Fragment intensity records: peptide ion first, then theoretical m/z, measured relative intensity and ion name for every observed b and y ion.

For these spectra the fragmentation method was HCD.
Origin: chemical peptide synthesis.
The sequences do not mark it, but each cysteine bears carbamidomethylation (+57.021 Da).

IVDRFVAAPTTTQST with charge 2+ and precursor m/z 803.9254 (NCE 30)
peak_mz 872.499; intensity 100; id b8
peak_mz 801.462; intensity 31; id b7
peak_mz 735.352; intensity 28; id y7
peak_mz 730.425; intensity 19; id b6
peak_mz 1070.599; intensity 12; id b10
peak_mz 1272.695; intensity 10; id b12
peak_mz 1171.647; intensity 10; id b11
peak_mz 335.156; intensity 8; id y3
peak_mz 806.389; intensity 6; id y8
peak_mz 207.098; intensity 6; id y2
peak_mz 436.204; intensity 5; id y4
peak_mz 1400.753; intensity 5; id b13
peak_mz 484.288; intensity 4; id b4
peak_mz 631.356; intensity 4; id b5
peak_mz 535.803; intensity 4; id b10^2+
peak_mz 485.279; intensity 4; id b9^2+
peak_mz 120.066; intensity 4; id y1
peak_mz 436.753; intensity 3; id b8^2+
peak_mz 744.396; intensity 3; id b14^2+
peak_mz 537.251; intensity 2; id y5
peak_mz 213.160; intensity 2; id b2
peak_mz 969.552; intensity 1; id b9
peak_mz 586.327; intensity 1; id b11^2+
peak_mz 1394.691; intensity 1; id y13
peak_mz 877.426; intensity 1; id y9
peak_mz 638.299; intensity 1; id y6
peak_mz 636.851; intensity 1; id b12^2+
peak_mz 328.187; intensity 1; id b3
peak_mz 700.880; intensity 1; id b13^2+
peak_mz 1279.664; intensity 1; id y12

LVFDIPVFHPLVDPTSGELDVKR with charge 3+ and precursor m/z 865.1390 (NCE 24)
peak_mz 1003.539; intensity 100; id y18^2+
peak_mz 1004.537; intensity 53; id y9
peak_mz 1191.129; intensity 42; id y21^2+
peak_mz 213.160; intensity 29; id b2
peak_mz 475.255; intensity 27; id b4
peak_mz 588.339; intensity 14; id b5
peak_mz 1117.594; intensity 12; id y20^2+
peak_mz 1060.081; intensity 10; id y19^2+
peak_mz 551.299; intensity 9; id y10^2+
peak_mz 1101.590; intensity 8; id y10
peak_mz 905.478; intensity 7; id y16^2+
peak_mz 831.944; intensity 4; id y15^2+
peak_mz 763.415; intensity 4; id y14^2+
peak_mz 1525.822; intensity 4; id y14
peak_mz 795.440; intensity 3; id b14^2+
peak_mz 360.228; intensity 3; id b3
peak_mz 955.013; intensity 3; id y17^2+
peak_mz 1216.617; intensity 2; id y11
peak_mz 903.489; intensity 2; id y8
peak_mz 402.282; intensity 2; id y3
peak_mz 608.812; intensity 2; id y11^2+
peak_mz 1240.663; intensity 2; id y22^2+
peak_mz 1492.820; intensity 2; id b13
peak_mz 816.457; intensity 2; id y7
peak_mz 175.119; intensity 2; id y1
peak_mz 630.393; intensity 1; id y5
peak_mz 1315.685; intensity 1; id y12
peak_mz 1377.793; intensity 1; id b12
peak_mz 452.248; intensity 1; id y8^2+
peak_mz 658.346; intensity 1; id y12^2+
peak_mz 759.436; intensity 1; id y6
peak_mz 1165.641; intensity 1; id b10
peak_mz 689.400; intensity 1; id b12^2+
peak_mz 303.214; intensity 1; id y2
peak_mz 517.309; intensity 1; id y4

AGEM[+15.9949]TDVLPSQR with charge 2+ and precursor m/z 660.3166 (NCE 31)
peak_mz 487.262; intensity 100; id y4
peak_mz 600.346; intensity 39; id y5
peak_mz 915.489; intensity 32; id y8
peak_mz 814.442; intensity 26; id y7
peak_mz 699.415; intensity 23; id y6
peak_mz 258.108; intensity 13; id b3
peak_mz 405.144; intensity 10; id b4
peak_mz 720.287; intensity 6; id b7
peak_mz 621.218; intensity 5; id b6
peak_mz 390.210; intensity 4; id y3
peak_mz 833.371; intensity 4; id b8
peak_mz 175.119; intensity 4; id y1
peak_mz 129.066; intensity 4; id b2
peak_mz 1062.525; intensity 3; id y9
peak_mz 506.192; intensity 2; id b5
peak_mz 531.766; intensity 2; id y9^2+
peak_mz 303.178; intensity 1; id y2

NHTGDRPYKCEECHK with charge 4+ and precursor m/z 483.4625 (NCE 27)
peak_mz 560.580; intensity 100; id y13^3+
peak_mz 252.109; intensity 53; id b2
peak_mz 595.579; intensity 24; id b14^3+
peak_mz 147.113; intensity 22; id y1
peak_mz 526.898; intensity 20; id y12^3+
peak_mz 606.267; intensity 14; id y14^3+
peak_mz 625.768; intensity 11; id y9^2+
peak_mz 702.288; intensity 9; id y5
peak_mz 444.202; intensity 9; id y3
peak_mz 431.663; intensity 7; id y6^2+
peak_mz 341.157; intensity 7; id b6^2+
peak_mz 525.205; intensity 5; id b5
peak_mz 573.245; intensity 5; id y4
peak_mz 353.157; intensity 5; id b3
peak_mz 453.535; intensity 5; id b11^3+
peak_mz 469.548; intensity 5; id y10^3+
peak_mz 284.172; intensity 4; id y2
peak_mz 535.262; intensity 4; id b9^2+
peak_mz 862.318; intensity 3; id y6

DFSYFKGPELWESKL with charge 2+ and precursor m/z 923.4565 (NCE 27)
peak_mz 1058.552; intensity 100; id y9
peak_mz 347.229; intensity 91; id y3
peak_mz 350.135; intensity 66; id b3
peak_mz 260.197; intensity 57; id y2
peak_mz 865.943; intensity 52; id y14^2+
peak_mz 792.409; intensity 50; id y13^2+
peak_mz 263.103; intensity 42; id b2
peak_mz 662.351; intensity 42; id y5
peak_mz 476.271; intensity 39; id y4
peak_mz 1186.647; intensity 37; id y10
peak_mz 513.198; intensity 31; id b4
peak_mz 660.266; intensity 28; id b5
peak_mz 1001.530; intensity 25; id y8
peak_mz 1184.562; intensity 23; id b10
peak_mz 845.383; intensity 23; id b7
peak_mz 667.361; intensity 21; id y11^2+
peak_mz 748.893; intensity 21; id y12^2+
peak_mz 1333.715; intensity 18; id y11
peak_mz 775.435; intensity 18; id y6
peak_mz 1071.478; intensity 15; id b9
peak_mz 593.827; intensity 12; id y10^2+
peak_mz 857.909; intensity 10; id b14^2+
peak_mz 1370.642; intensity 9; id b11
peak_mz 788.361; intensity 7; id b6
peak_mz 750.346; intensity 7; id b12^2+
peak_mz 1499.684; intensity 4; id b12
peak_mz 685.824; intensity 4; id b11^2+
peak_mz 592.785; intensity 4; id b10^2+
peak_mz 793.862; intensity 3; id b13^2+
peak_mz 132.102; intensity 2; id y1
peak_mz 904.477; intensity 2; id y7

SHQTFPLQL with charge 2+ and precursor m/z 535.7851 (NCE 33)
peak_mz 601.273; intensity 100; id b5
peak_mz 349.666; intensity 29; id b6^2+
peak_mz 454.204; intensity 29; id b4
peak_mz 811.410; intensity 26; id b7
peak_mz 225.098; intensity 24; id b2
peak_mz 260.160; intensity 20; id y2
peak_mz 353.157; intensity 20; id b3
peak_mz 132.102; intensity 13; id y1
peak_mz 698.326; intensity 11; id b6
peak_mz 470.297; intensity 8; id y4
peak_mz 301.140; intensity 8; id b5^2+
peak_mz 939.468; intensity 3; id b8
peak_mz 406.208; intensity 1; id b7^2+
peak_mz 373.245; intensity 1; id y3
peak_mz 470.238; intensity 1; id b8^2+

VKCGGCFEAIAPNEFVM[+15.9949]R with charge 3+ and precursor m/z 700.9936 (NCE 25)
peak_mz 454.718; intensity 100; id y7^2+
peak_mz 908.429; intensity 96; id y7
peak_mz 490.237; intensity 36; id y8^2+
peak_mz 505.215; intensity 34; id b9^2+
peak_mz 979.467; intensity 31; id y8
peak_mz 1009.423; intensity 31; id b9
peak_mz 1193.544; intensity 21; id b11
peak_mz 1122.507; intensity 13; id b10
peak_mz 811.377; intensity 11; id y6
peak_mz 561.757; intensity 9; id b10^2+
peak_mz 469.697; intensity 9; id b8^2+
peak_mz 597.276; intensity 8; id b11^2+
peak_mz 568.291; intensity 7; id y4
peak_mz 938.386; intensity 7; id b8
peak_mz 697.334; intensity 6; id y5
peak_mz 175.119; intensity 6; id y1
peak_mz 421.223; intensity 6; id y3
peak_mz 228.171; intensity 5; id b2
peak_mz 1092.551; intensity 4; id y9
peak_mz 1163.588; intensity 4; id y10
peak_mz 322.154; intensity 3; id y2
peak_mz 662.275; intensity 2; id b6
peak_mz 767.345; intensity 2; id b14^2+
peak_mz 502.244; intensity 2; id b5
peak_mz 445.223; intensity 2; id b4
peak_mz 388.201; intensity 1; id b3